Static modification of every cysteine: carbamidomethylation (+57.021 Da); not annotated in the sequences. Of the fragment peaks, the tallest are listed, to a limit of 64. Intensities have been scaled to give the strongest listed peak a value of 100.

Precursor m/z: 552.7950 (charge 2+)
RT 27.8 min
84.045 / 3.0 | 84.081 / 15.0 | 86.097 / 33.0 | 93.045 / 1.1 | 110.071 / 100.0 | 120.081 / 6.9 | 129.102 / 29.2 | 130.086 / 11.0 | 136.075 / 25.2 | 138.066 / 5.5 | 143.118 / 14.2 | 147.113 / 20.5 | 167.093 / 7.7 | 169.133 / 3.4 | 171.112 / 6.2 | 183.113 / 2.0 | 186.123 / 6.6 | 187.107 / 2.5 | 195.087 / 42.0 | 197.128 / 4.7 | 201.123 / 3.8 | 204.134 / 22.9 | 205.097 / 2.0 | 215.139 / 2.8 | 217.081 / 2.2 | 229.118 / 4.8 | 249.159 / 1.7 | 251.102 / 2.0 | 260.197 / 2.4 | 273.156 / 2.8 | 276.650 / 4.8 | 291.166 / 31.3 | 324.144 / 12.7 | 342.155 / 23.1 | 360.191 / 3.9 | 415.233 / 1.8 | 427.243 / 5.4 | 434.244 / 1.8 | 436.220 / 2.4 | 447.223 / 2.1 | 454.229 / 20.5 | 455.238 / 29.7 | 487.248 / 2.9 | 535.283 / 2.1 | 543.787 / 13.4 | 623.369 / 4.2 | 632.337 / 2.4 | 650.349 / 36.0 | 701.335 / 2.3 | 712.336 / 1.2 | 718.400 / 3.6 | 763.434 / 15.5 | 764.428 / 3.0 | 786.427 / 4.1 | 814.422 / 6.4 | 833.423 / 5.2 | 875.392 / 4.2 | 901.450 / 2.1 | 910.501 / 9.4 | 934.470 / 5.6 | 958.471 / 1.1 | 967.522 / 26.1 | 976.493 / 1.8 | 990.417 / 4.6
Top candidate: HGFLPVYSGK
Conf.: 99%
Elemental formula: C53H77N13O13
Theoretical neutral mass: 1103.5764 Da
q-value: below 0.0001
Organism: Nezara viridula
Neutral mass: 1103.575 Da
Matched peaks:
- 147.113: y1
- 204.134: y2
- 291.166: y3
- 454.229: y4
- 650.349: y6
- 763.434: y7
- 910.501: y8
- 967.522: y9
- 195.087: b2
- 342.155: b3
- 455.238: b4
- 276.650: b5^2+
- 814.422: b7
- 901.450: b8
- 958.471: b9
- 129.102: y1-H2O
- 130.086: y1-NH3
- 186.123: y2-H2O
- 187.107: y2-NH3
- 273.156: y3-H2O
- 436.220: y4-H2O
- 535.283: y5-H2O
- 632.337: y6-H2O
- 324.144: b3-H2O
- 167.093: a2
- 427.243: a4
- 786.427: a7
- 543.787: parent-H2O^2+
- 169.133: internal PV-CO
- 197.128: internal PV
- 205.097: internal GF
- 251.102: internal YS
- 360.191: internal PVY
- 415.233: internal GFLP
- 447.223: internal PVYS
- 84.081: immonium K-NH3
- 86.097: immonium L/I
- 110.071: immonium H
- 120.081: immonium F
- 136.075: immonium Y

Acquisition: Origin (species): Nezara viridula. Sample details: material: salivary glands; sex and stage: mature female; extract: soluble protein extract, trypsin digest. Digestion was done with trypsin. Instrument of acquisition: Q Exactive Plus.